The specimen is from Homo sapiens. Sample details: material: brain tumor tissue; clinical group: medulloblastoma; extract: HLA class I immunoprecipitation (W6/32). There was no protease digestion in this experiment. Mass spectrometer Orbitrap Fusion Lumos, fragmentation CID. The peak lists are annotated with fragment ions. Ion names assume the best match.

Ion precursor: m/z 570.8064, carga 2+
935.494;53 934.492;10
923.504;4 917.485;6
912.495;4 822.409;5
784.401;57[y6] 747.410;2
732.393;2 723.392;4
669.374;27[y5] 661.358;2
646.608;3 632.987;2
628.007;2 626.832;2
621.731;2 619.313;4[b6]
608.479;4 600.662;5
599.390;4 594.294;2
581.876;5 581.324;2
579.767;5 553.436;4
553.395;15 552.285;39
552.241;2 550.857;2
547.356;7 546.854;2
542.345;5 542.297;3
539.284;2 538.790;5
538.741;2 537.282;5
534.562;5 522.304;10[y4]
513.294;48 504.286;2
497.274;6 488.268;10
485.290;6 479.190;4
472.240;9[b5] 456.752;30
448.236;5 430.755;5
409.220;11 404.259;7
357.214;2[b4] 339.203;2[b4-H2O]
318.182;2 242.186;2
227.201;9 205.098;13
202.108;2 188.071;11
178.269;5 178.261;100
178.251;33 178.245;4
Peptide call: TVGVDFFSRL
Confidence: 90%
Mods: none
Chemical formula: C53H81N13O15
Calculated mass: 1139.5975 Da
Mass error: +0.6 ppm
Bond coverage: 3 of 9
Residues the ladder does not order: T1-V4, F7-L10